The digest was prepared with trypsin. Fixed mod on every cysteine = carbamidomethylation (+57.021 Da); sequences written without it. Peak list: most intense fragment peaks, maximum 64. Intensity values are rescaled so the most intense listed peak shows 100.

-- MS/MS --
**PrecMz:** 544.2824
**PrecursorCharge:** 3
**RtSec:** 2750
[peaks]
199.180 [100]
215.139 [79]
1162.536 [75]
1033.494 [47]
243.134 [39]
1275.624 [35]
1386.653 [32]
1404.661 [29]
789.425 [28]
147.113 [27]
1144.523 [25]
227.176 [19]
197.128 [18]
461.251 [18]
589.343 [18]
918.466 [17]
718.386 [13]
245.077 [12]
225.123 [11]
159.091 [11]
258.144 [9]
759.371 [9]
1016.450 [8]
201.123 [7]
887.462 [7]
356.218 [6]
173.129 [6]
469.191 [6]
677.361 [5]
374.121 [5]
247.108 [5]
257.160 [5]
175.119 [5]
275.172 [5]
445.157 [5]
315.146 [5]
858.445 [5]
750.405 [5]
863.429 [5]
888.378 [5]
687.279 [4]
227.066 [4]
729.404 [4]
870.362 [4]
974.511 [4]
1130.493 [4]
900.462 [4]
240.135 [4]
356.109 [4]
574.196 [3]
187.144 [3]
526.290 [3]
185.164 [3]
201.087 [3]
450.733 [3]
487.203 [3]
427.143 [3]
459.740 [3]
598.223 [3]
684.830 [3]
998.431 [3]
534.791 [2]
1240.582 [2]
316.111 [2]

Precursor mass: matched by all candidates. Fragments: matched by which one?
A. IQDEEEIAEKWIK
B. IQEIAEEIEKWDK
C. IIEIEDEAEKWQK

Choose C, IIEIEDEAEKWQK.

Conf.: near certain
Ions assigned: y1 +K at 147.11, y2 +Q at 275.17, y3 +W at 461.25, y4 +K at 589.34, y5 +E at 718.39, y6 +A at 789.43, y7 +E at 918.47, y7++ at 459.74, y8 +D at 1033.49, y9 +E at 1162.54, y10 +I at 1275.62, y11 +E at 1404.66, y12++ +I at 759.37, b2 +II at 227.18, b3 +E at 356.22, y2-H2O at 257.16, y2-NH3 at 258.14, y7-H2O at 900.46, y7-H2O++ at 450.73, y9-H2O at 1144.52, y11-H2O at 1386.65, a2 at 199.18, internal-EA at 201.09, internal-IE-CO at 215.14, internal-IE-H2O at 225.12, internal-ED-H2O at 227.07, internal-IE at 243.13, internal-ED at 245.08, internal-WQ at 315.15, internal-DEA at 316.11, internal-EDE-H2O at 356.11, internal-EDE at 374.12, internal-EDEA at 445.16, internal-EIED at 487.20, W immonium at 159.09